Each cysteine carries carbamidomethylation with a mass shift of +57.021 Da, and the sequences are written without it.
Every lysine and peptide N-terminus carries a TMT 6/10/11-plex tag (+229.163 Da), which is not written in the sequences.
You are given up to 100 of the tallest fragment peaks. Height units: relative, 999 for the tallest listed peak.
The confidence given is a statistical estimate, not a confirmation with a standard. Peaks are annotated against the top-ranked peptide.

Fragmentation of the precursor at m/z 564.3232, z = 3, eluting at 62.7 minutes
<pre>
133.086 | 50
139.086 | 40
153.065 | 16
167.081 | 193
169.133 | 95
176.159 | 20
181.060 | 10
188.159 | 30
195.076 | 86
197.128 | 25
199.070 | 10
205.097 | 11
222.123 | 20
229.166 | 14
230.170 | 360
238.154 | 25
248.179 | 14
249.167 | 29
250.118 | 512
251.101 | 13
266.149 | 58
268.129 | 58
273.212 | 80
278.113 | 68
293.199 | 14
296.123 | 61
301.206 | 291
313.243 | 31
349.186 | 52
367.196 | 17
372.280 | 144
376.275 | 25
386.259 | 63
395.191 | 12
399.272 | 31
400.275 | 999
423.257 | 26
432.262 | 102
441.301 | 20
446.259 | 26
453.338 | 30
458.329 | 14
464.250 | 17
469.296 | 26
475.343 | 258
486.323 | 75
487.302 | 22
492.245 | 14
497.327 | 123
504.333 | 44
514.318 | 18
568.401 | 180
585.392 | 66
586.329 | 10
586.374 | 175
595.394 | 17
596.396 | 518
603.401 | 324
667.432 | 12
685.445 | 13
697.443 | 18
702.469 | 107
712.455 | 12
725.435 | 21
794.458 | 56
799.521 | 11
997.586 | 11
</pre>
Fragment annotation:
m/z 475.34: y2 +KV
m/z 603.40: y3 +Q
m/z 702.47: y4 +V
m/z 799.52: y5 +P
m/z 301.21: b1 +A
m/z 400.28: b2 +V
m/z 497.33: b3 +P
m/z 596.40: b4 +V
m/z 725.44: b5 +E
m/z 585.39: y3-H2O
m/z 586.37: y3-NH3
m/z 685.45: y4-NH3
m/z 997.59: y7-H3PO4
m/z 794.46: b6-H3PO4
m/z 273.21: a1
m/z 372.28: a2
m/z 568.40: a4
m/z 697.44: a5
m/z 169.13: internal-VP-CO
m/z 197.13: internal-VP
m/z 458.33: internal-QK-CO
m/z 486.32: internal-QK
m/z 230.17: whole tag
Hits: {"AVPVES[Phospho]PVQKV": "99%"}
Modified residues: phosphorylation on S6
Matched intensity: 67%
Cleavages seen: 9 of 10
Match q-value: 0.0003
Protein: Adenosine 3'-phospho 5'-phosphosulfate transporter 1 (SLC35B2, Q8TB61)
Position in protein: 422-432
Species: Homo sapiens
Precursor neutral mass: 1689.948 Da

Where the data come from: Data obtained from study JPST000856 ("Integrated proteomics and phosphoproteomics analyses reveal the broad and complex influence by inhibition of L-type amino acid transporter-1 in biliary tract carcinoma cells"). Source species: Homo sapiens. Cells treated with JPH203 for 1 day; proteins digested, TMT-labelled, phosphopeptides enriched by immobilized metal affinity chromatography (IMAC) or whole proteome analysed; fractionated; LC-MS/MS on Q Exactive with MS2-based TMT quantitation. Proteins were proteolysed with trypsin. Analysis was carried out on Q Exactive.